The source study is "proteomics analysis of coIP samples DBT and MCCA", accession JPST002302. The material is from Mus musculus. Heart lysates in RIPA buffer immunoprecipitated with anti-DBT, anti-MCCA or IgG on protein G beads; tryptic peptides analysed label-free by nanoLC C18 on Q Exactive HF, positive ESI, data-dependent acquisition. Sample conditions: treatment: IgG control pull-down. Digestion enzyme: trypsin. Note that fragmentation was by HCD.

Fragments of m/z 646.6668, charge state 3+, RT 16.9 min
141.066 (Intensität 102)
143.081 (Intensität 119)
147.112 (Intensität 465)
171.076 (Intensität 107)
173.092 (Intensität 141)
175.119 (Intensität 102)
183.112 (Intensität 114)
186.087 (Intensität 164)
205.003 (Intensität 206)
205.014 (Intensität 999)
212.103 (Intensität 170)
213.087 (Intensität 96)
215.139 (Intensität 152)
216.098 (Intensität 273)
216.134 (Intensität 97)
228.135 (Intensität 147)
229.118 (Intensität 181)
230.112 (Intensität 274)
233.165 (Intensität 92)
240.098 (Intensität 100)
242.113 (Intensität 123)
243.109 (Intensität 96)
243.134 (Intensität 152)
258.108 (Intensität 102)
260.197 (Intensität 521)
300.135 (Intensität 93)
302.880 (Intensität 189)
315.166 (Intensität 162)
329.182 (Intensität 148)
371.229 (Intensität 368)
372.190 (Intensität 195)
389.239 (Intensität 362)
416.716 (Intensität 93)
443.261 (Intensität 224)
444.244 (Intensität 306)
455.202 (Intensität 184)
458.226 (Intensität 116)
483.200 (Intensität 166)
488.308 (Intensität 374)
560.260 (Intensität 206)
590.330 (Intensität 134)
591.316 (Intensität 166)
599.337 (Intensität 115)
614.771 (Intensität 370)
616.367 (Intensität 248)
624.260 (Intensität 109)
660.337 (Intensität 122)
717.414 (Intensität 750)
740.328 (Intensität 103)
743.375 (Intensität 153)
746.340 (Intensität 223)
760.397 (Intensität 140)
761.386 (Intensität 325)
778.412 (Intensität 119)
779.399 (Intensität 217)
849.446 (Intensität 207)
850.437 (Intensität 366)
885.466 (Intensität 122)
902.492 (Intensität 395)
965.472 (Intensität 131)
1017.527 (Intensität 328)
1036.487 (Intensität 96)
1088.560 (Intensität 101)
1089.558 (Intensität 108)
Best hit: KSQ(deam)VFSTAADGQTQVEIK
Match confidence: likely
Not ruled out: KSQVFSTAADGQTQVEIK via the M+1 peak - long shot
A deamidated peptide is hard to tell from a heavier isotope of the unmodified one.
Protein match: Stress-70 protein, mitochondrial (Hspa9, P38647)
Organism: Mus musculus
Observed mass: 1936.979 Da
Labelled peaks, taking the likeliest candidate:
717.414: y6
260.197: y2
147.112: y1
902.492: y8
488.308: y4
371.229: y3-H2O
850.437: b8
389.239: y3
1017.527: y9
761.386: b7-H2O
444.244: b4
230.112: internal QT
616.367: y5
779.399: b7
229.118: internal Q(deam)V
212.103: internal QT-H2O
591.316: b5
186.087: internal GQ
215.139: internal EI-CO
243.134: internal EI
329.182: internal TQV
228.135: internal QV
173.092: b3^2+
885.466: y8-NH3
660.337: b6-H2O
143.081: internal AA
458.226: internal TQVE
599.337: y5-NH3
1089.558: y10 M+1
258.108: internal AAD
1088.560: y10
216.134: b2
1036.487: b10
416.716: b8-H2O^2+